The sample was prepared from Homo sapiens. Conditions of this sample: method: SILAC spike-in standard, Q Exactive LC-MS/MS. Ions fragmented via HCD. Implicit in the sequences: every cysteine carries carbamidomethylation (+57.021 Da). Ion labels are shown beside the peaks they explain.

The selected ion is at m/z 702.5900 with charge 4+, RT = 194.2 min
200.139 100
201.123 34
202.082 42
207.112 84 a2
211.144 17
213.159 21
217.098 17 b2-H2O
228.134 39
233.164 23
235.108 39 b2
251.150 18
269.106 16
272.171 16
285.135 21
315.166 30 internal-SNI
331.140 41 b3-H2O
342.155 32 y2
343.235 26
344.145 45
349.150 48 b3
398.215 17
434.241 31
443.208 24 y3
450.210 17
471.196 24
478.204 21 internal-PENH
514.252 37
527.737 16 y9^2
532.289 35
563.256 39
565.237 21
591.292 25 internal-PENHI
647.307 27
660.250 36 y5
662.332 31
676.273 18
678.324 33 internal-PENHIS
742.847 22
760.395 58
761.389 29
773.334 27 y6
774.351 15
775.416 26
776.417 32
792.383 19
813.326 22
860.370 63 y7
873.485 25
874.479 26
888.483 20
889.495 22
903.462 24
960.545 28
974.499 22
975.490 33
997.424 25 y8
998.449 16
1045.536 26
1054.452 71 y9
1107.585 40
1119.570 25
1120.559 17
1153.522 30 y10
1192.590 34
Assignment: FSNISPENHISLTNVVGHSLGCTWH selected as M+1
Chance of being right: 0.85
Could also be: something unlisted (prob. 0.15)
Elemental formula: C123H184N36O38S
Share of listed intensity explained: 34%
Backbone bonds with an ion: 10 of 24
Neutral mass: 2806.331 Da (M+1 peak)